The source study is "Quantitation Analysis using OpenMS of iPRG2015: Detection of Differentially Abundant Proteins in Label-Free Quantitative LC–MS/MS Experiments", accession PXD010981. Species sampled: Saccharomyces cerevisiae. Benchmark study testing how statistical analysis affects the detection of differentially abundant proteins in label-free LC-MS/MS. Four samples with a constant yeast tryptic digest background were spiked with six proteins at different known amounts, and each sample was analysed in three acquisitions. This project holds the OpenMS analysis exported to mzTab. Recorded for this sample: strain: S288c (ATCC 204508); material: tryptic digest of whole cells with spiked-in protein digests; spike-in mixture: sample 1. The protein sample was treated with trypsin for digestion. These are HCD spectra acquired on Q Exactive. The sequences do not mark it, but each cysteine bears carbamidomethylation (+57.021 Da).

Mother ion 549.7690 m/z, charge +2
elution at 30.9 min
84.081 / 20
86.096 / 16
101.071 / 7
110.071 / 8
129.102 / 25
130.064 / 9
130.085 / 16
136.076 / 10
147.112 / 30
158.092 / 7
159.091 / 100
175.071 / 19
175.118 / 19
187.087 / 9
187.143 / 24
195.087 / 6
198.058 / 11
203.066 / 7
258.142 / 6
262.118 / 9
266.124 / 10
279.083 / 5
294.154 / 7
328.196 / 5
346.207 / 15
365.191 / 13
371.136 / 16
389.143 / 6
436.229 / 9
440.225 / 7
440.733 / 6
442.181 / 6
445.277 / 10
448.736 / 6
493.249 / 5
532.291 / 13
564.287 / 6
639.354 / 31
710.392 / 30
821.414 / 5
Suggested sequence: DSWAGHVAQK
How sure: near certain
Modified residues: none
Chemical formula: C48H71N15O15
Calculated monoisotopic mass: 1097.5254 Da
Precursor mass error: -1.8 ppm
Bonds covered: 6 of 9
Source protein: Aspartyl aminopeptidase 4 (APE4, P38821)
Species: Saccharomyces cerevisiae
Ion assignments: 84.081 imm. K-NH3; 101.071 imm. Q; 110.071 imm. H; 129.102 y1-H2O; 130.085 y1-NH3; 147.112 y1; 159.091 imm. W; 175.071 a2; 195.087 int. GH; 203.066 b2; 258.142 y2-NH3; 266.124 int. AGH; 294.154 int. GHV; 328.196 y3-H2O; 346.207 y3; 365.191 int. AGHV; 371.136 b3-H2O; 389.143 b3; 436.229 int. HVAQ; 440.225 y8-NH3++; 445.277 y4; 448.736 y8++; 639.354 y6; 710.392 y7